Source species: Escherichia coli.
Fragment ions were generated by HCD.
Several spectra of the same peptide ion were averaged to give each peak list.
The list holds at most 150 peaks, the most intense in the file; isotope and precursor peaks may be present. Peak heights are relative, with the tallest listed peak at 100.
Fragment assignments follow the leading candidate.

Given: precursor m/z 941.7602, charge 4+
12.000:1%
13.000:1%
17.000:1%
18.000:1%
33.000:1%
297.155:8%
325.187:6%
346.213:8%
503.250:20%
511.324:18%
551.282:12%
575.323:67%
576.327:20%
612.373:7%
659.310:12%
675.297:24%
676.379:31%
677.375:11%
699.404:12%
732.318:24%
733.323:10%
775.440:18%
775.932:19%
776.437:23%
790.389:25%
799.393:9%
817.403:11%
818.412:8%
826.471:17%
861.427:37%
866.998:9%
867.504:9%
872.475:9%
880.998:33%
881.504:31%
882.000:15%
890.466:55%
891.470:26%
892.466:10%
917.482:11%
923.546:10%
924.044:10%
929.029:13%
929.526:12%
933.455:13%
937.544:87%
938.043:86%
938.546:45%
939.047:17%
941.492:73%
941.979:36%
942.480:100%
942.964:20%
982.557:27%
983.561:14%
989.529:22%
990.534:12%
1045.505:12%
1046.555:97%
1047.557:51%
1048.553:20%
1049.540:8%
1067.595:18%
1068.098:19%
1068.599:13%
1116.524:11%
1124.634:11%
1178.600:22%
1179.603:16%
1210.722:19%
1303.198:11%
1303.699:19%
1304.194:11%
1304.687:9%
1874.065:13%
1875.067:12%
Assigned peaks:
325.187  NPI internal
503.250  PYIE internal
511.324  y5-CH4SO
551.282  PENPI internal
575.323  y5
576.327  y5 iso1
612.373  y6-CH4SO
675.297  PYIEGD internal
676.379  y6
677.375  y6 iso1
699.404  b6
775.440  y7
775.932  b14++
776.437  b14++ iso1
826.471  y8-CH4SO
880.998  b16++
881.504  b16++ iso1
882.000  b16++ iso2
890.466  y8
891.470  y8 iso1
892.466  y8 iso2
929.029  b17-NH3++
929.526  b17-NH3++ iso1
937.544  b17++
938.043  b17++ iso1
938.546  b17++ iso2
939.047  b17++ iso3
982.557  y10-CH4SO
983.561  y10-CH4SO iso1
989.529  y9
990.534  y9 iso1
1046.555  y10
1047.557  y10 iso1
1048.553  y10 iso2
1049.540  y10 iso3
1067.595  b19++
1068.098  b19++ iso1
1068.599  b19++ iso2
1210.722  b11
1303.198  b24++
1303.699  b24++ iso1
1304.194  b24++ iso2
1304.687  b24++ iso3
1874.065  b17
1875.067  b17 iso1
Matches:
1) KITLQN[Deamidated]GKLNVPENPIIPYIEGDGIGVDVTPAM[Oxidation]LK, probability 85%
Modifications: deamidation on N6 and oxidation on M33; Theoretical neutral mass: 3763.0118 Da; Cleavages seen: 13 of 34; Organism: Escherichia coli; Order not shown by the fragments: K1-N6, G7-V11, P12-N14, P15-I16, P18-Y19, I20-G24, P31-K35